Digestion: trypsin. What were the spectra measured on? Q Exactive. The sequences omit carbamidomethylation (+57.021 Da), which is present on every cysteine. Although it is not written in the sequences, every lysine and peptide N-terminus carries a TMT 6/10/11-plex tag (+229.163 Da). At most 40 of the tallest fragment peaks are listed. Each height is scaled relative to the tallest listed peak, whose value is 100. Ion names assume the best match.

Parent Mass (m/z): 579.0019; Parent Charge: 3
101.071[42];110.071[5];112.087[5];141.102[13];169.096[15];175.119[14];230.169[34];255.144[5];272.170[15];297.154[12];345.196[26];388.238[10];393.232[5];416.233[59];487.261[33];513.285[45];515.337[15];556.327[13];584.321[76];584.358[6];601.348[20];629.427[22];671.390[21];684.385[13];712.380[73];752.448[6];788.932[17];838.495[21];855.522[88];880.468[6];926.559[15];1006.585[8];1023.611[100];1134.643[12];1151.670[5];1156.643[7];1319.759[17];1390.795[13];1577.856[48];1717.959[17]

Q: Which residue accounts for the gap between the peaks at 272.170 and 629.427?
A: With a residue mass of 357.258, lysine (K) with a TMT 6/10/11-plex tag matches the gap of 357.257.

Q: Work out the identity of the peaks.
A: 175.119 = y1 +R; 272.170 = y2 +P; 629.427 = y3 +K; 855.522 = y5 +PE; 926.559 = y6 +A; 1023.611 = y7 +P; 1151.670 = y8 +Q; 1319.759 = y10 +PA; 1390.795 = y11 +A; 345.196 = b1 +D; 416.233 = b2 +A; 513.285 = b3 +P; 584.321 = b4 +A; 712.380 = b5 +Q; 880.468 = b7 +PA; 255.144 = y2-17; 838.495 = y5-17; 1006.585 = y7-17; 1134.643 = y8-17; 388.238 = a2; 556.327 = a4; 684.385 = a5; 141.102 = internal-AP-28; 169.096 = internal-AP; 297.154 = internal-PAQ; 584.358 = internal-PEK; 752.448 = internal-PAPEK; 101.071 = Imm-Q; 112.087 = Imm-R-17; 230.169 = tag ion

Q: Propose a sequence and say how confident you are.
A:
* DAPAQPAPEKPR [very strong]

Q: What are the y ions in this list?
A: y1, y2, y3, y5, y6, y7, y8, y10 and y11.

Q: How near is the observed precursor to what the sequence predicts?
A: The theoretical value, m/z 579.0016, yields a relative error of +0.5 ppm.